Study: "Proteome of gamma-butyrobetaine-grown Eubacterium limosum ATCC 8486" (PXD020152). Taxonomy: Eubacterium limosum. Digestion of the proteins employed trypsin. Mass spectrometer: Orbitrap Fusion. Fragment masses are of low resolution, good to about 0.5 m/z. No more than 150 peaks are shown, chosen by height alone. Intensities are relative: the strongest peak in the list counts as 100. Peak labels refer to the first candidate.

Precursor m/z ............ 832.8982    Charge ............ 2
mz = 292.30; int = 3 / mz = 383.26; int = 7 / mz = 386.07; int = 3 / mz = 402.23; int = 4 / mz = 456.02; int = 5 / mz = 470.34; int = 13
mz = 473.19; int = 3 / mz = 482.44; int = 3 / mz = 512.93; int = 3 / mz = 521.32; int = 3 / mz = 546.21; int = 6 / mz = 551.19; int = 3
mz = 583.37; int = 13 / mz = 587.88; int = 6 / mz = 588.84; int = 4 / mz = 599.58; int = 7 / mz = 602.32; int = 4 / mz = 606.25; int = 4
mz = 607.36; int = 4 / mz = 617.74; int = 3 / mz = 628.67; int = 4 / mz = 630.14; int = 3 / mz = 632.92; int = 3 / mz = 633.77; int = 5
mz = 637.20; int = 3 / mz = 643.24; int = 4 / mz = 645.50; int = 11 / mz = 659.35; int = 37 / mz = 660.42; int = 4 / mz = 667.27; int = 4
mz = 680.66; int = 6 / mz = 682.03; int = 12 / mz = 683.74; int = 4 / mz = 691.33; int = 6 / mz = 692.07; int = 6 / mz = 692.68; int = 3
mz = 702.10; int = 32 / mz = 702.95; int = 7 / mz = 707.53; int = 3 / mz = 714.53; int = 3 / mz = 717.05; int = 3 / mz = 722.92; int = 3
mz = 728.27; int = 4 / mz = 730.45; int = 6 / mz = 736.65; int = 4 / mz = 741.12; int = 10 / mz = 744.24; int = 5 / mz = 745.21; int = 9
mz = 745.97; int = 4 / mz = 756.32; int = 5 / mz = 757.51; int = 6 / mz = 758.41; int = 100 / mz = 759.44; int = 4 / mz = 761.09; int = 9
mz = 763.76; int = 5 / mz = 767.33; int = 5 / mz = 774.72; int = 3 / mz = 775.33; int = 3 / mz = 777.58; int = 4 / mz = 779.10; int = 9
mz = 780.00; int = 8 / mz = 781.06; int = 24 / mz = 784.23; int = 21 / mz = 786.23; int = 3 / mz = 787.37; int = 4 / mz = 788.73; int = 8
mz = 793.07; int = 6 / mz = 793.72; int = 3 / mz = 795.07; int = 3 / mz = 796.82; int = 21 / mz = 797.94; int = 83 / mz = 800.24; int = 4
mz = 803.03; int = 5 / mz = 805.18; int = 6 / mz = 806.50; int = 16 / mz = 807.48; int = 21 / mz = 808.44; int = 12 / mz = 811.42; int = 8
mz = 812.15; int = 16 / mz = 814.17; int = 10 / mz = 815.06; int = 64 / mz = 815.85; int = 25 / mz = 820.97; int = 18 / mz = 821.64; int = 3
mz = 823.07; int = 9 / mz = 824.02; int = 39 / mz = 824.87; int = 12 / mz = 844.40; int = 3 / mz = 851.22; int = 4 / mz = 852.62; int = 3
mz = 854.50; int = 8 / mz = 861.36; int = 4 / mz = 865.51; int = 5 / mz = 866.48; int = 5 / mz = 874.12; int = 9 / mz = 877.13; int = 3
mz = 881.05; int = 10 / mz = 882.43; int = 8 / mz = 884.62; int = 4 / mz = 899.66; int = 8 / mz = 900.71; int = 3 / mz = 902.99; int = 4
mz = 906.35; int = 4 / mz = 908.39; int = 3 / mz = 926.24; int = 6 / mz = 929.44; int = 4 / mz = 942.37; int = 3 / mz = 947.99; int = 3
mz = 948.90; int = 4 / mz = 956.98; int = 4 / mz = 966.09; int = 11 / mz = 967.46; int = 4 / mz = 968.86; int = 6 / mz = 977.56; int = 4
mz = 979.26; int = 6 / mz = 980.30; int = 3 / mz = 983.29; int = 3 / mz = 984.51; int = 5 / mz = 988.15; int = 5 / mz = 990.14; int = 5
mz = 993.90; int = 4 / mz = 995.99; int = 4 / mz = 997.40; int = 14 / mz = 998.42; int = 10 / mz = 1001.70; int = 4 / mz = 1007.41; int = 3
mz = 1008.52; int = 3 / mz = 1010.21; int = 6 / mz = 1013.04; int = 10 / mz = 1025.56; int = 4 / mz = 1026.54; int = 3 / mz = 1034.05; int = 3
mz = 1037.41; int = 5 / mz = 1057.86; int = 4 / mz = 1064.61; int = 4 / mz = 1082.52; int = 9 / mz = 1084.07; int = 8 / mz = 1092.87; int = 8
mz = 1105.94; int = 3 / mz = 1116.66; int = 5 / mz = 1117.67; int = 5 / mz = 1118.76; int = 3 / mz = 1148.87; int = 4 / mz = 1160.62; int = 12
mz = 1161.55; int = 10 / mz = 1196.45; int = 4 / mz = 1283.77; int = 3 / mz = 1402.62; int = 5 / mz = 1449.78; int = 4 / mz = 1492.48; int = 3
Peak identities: 383.26 is y3, 470.34 is y4, 583.37 is y5, 811.42 is y7, 882.43 is y8, 997.40 is y9, 1160.62 is y10, 645.50 is y11(2+), 702.10 is y12(2+), 854.50 is b7, 1082.52 is b9, 824.02 is parent-18(2+), 998.42 is y9 13C, 1161.55 is y10 13C
ID: FDIEYDAEVISAHR - very strong
Modifications: none | Monoisotopic mass: 1663.7842 Da | Precursor error: -1.4 ppm | Share of listed intensity explained: 16% | Cleavages seen: 9 of 13 | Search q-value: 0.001 | From protein: N5-carboxyaminoimidazole ribonucleotide mutase (purE, A0A0U3EGU2) | Observed mass: 1663.782 Da | Residues whose order the peaks leave open: F1-D2, E8-V9, A12-R14